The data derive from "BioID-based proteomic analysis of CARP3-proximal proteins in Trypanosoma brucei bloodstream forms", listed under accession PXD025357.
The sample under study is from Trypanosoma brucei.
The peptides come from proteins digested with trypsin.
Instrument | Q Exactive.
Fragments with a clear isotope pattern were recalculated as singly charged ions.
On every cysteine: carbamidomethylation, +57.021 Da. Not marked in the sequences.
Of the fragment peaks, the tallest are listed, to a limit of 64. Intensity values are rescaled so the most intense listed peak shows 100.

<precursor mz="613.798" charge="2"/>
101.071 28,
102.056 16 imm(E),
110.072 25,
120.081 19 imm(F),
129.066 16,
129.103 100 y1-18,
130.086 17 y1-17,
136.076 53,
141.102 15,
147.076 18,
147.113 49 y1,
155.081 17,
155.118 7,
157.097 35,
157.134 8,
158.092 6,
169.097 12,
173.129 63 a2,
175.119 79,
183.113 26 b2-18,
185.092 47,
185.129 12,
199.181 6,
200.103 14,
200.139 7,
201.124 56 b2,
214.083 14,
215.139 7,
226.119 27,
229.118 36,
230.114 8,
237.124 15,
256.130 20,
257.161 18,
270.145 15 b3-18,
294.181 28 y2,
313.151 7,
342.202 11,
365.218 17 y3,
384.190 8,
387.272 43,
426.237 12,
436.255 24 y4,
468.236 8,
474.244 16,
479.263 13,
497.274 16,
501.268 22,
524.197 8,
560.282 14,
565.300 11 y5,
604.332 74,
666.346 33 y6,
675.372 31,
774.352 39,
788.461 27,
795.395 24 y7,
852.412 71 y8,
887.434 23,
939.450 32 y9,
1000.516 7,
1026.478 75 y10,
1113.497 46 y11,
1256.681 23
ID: LSSSGETEAAFK (high, 99%)
Modifications: none
Calculated mass: 1225.5826 Da
Intensity explained: 43%
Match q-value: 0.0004
Stretches of unproven order: none